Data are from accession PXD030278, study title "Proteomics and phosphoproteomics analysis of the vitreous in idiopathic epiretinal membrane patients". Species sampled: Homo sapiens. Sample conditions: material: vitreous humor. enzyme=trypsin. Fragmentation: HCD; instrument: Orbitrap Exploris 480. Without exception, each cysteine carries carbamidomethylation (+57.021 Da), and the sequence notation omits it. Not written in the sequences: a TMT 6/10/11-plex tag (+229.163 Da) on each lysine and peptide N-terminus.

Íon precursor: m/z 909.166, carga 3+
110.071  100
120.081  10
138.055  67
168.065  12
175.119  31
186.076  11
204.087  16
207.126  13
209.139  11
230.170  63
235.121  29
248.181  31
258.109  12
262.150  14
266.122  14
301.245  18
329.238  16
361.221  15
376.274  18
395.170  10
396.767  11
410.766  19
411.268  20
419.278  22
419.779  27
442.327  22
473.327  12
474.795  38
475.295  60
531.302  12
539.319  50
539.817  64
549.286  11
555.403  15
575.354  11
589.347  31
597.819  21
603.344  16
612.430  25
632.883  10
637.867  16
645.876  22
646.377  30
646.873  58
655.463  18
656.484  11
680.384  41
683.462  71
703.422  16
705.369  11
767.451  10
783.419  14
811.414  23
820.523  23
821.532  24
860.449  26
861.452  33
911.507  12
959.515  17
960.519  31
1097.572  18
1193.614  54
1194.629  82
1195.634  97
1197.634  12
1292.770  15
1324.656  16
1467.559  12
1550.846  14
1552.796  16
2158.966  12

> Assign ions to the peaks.
175.119 = y1, 262.150 = y2, 361.221 = y3, 603.344 = y5, 860.449 = y7, 959.515 = y8, 1193.614 = y10, 329.238 = b1, 442.327 = b2, 555.403 = b3, 612.430 = b4, 683.462 = b5, 820.523 = b6, 410.766 = b6++, 474.795 = b7++, 539.319 = b8++, 645.876 = b10++, 301.245 = a1, 395.170 = internal-HQE, 110.071 = immonium H, 230.170 = intact tag, 411.268 = b6++ iso1, 539.817 = b8++ iso1, 646.377 = b10++ iso1, 821.532 = b6 iso1

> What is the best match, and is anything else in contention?
VILGAHQEVNLEPHVQEIEVSR
Match probability: 99%
Next best: n/a

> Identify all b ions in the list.
b1, b2, b3, b4, b5, b6, b7, b8 and b10.

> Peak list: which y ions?
y1, y2, y3, y5, y7, y8 and y10.

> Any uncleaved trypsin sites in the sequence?
The peptide contains none.